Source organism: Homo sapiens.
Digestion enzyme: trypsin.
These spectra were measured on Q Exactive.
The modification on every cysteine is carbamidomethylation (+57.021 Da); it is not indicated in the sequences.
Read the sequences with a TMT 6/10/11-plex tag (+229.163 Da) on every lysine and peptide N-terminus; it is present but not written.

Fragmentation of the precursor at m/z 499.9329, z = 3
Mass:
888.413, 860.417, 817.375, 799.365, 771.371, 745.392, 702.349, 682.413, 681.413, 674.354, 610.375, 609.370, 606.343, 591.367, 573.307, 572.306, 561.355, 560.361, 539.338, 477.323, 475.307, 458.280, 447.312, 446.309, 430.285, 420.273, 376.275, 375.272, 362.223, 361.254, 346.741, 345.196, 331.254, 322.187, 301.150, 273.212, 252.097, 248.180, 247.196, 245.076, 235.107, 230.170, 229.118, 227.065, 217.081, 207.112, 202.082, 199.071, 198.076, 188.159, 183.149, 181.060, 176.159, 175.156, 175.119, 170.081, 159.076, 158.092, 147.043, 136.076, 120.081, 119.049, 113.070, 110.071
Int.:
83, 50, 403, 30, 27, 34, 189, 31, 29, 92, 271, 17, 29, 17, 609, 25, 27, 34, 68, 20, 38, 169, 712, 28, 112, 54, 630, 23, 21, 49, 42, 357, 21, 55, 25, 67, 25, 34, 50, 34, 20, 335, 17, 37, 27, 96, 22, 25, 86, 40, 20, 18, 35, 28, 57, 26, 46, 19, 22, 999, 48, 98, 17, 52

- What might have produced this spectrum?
  - DIDEN(deam)AYAK	confident

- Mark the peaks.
  136.076 [Y immonium], 207.112 [internal AY-CO], 217.081 [internal DE-CO], 227.065 [internal DE-H2O], 229.118 [internal ID], 230.170 [tag ion], 235.107 [internal AY], 245.076 [internal DE], 345.196 [b1], 376.275 [y1], 430.285 [a2], 447.312 [y2], 458.280 [b2], 573.307 [b3], 610.375 [y3], 674.354 [a4], 681.413 [y4], 702.349 [b4], 799.365 [b5-H2O], 817.375 [b5], 860.417 [a6], 888.413 [b6]

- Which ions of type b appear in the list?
  b1, b2, b3, b4, b5 and b6.

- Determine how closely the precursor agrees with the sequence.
  Error +0.3 ppm vs. calculated m/z 499.9328.